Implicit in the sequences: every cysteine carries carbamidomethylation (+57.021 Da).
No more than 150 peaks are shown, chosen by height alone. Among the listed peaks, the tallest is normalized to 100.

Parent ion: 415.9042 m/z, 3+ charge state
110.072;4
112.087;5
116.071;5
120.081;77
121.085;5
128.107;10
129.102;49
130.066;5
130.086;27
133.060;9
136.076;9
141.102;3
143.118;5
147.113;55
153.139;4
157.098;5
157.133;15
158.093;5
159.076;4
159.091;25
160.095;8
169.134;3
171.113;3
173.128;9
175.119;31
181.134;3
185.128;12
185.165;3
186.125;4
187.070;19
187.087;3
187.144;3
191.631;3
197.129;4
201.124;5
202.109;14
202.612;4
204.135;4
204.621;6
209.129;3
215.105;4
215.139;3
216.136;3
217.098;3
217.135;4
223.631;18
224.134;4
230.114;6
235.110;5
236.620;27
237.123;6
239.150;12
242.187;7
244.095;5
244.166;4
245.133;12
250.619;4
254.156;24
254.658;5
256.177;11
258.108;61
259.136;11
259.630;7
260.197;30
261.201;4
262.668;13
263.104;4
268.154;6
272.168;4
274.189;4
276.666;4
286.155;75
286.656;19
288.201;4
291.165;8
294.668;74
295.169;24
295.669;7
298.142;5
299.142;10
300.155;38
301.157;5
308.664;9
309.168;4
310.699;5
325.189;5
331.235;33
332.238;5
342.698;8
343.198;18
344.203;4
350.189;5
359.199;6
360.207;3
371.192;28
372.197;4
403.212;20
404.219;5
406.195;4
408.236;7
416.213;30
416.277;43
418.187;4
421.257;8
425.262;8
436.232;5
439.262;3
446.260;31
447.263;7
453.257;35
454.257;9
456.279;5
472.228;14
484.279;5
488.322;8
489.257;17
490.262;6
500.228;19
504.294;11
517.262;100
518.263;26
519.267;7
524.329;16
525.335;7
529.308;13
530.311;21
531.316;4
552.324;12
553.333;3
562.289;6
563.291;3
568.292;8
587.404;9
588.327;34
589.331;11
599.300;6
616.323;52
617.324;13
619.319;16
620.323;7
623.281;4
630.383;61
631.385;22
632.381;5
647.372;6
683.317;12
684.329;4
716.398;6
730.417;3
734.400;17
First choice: VRM[Oxidation]NVLADALK, 0.99
Modified residues: oxidation on M3 | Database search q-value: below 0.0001 | Protein match: Small ribosomal subunit protein uS8 (RPS15A, P62244) | Location: 2-12 | Taxon: Homo sapiens
Annotated peaks: [(147.113, "y(1)"), (260.197, "y(2)"), (331.235, "y(3)"), (446.260, "y(4)"), (223.631, "y(4)++"), (630.383, "y(6)"), (256.177, "b(2)"), (403.212, "b(3)"), (202.109, "b(3)++"), (517.262, "b(4)"), (259.136, "b(4)++"), (616.323, "b(5)"), (308.664, "b(5)++"), (129.102, "y(1)-H2O"), (130.086, "y(1)-NH3"), (242.187, "y(2)-H2O"), (239.150, "b(2)-NH3"), (120.081, "b(2)-NH3++"), (453.257, "b(4)-CH4SO"), (500.228, "b(4)-NH3"), (250.619, "b(4)-NH3++"), (552.324, "b(5)-CH4SO"), (599.300, "b(5)-NH3"), (300.155, "b(5)-NH3++"), (489.257, "a(4)"), (588.327, "a(5)"), (258.108, "internal ADA"), (371.192, "internal LADA"), (418.187, "internal RM[Oxidation]N"), (112.087, "immonium R-NH3"), (202.612, "b(3)++ iso1"), (224.134, "y(4)++ iso1"), (261.201, "y(2) iso1"), (309.168, "b(5)++ iso1"), (332.238, "y(3) iso1"), (372.197, "internal LADA iso1"), (404.219, "b(3) iso1"), (447.263, "y(4) iso1"), (454.257, "b(4)-CH4SO iso1"), (490.262, "a(4) iso1"), (518.263, "b(4) iso1"), (519.267, "b(4) iso2"), (553.333, "b(5)-CH4SO iso1"), (589.331, "a(5) iso1"), (617.324, "b(5) iso1"), (631.385, "y(6) iso1")]

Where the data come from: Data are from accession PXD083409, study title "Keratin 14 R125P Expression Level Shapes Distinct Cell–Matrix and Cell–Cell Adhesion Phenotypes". The sample comes from Homo sapiens. The sample: material: integrin adhesion complexes from keratinocytes; time: 72 h culture; extract: DTBP-crosslinked integrin adhesion complex isolation, in-gel trypsin digestion. Digest: trypsin. The instrument in this experiment was Q Exactive HF.